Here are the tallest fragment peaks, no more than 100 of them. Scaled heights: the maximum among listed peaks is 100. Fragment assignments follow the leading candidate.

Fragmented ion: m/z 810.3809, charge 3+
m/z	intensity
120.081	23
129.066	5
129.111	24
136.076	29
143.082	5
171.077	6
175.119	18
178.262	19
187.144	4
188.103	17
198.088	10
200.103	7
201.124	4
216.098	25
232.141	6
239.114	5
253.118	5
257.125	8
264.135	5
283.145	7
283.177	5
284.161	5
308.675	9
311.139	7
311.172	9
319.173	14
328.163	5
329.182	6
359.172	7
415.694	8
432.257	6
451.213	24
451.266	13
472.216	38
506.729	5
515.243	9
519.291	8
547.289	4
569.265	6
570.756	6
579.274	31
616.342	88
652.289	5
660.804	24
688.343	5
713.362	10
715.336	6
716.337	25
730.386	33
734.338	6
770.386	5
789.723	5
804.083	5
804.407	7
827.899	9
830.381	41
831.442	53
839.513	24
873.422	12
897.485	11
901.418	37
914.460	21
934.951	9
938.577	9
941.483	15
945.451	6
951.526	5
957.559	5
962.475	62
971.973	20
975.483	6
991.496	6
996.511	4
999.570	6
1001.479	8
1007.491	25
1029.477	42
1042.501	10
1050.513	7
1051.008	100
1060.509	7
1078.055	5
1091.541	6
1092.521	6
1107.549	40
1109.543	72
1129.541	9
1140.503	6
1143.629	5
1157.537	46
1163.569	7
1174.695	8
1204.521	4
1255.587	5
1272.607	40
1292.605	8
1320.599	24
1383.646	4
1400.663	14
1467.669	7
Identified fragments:
175.119,y1+
232.141,y2+
319.173,y3+
432.257,y4+
519.291,y5+
616.342,y6+
308.675,y6++
730.386,y7+
962.475,y9+
1109.543,y10+
1272.607,y11+
1400.663,y12+
472.216,b4+
569.265,b5+
716.337,b6+
830.381,b7+
415.694,b7++
901.418,b8+
451.213,b8++
1029.477,b9+
515.243,b9++
1157.537,b10+
579.274,b10++
1320.599,b11+
660.804,b11++
1467.669,b12+
734.338,b12++
713.362,y7-NH3+
945.451,y9-NH3+
1091.541,y10-H2O+
1092.521,y10-NH3+
1255.587,y11-NH3+
1383.646,y12-NH3+
506.729,b9-NH3++
1140.503,b10-NH3+
570.756,b10-NH3++
652.289,b11-NH3++
688.343,a6+
873.422,a8+
1001.479,a9+
1129.541,a10+
1292.605,a11+
188.103,internal TN-CO
198.088,internal TN-H2O
200.103,internal AQ
201.124,internal SL
216.098,internal TN
257.125,internal QQ
283.145,internal YF-CO
311.139,internal YF
328.163,internal AQQ
359.172,internal PFN
120.081,Imm-F
136.076,Imm-Y
Hits:
1) RGEEPFNAQQYFMTNPSLSGR (prob. 99%)
Formula: C105H157N31O34S; Backbone bonds with an ion: 16 of 20; Protein's organism: Rhizobium etli; Order taken from the database: R1-E4, M13-T14

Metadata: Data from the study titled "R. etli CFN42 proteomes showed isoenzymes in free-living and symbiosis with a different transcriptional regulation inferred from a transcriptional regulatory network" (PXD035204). The sample material stems from Rhizobium etli CFN 42. Protease for the digest: trypsin. Instrument: LTQ; fragmentation: HCD.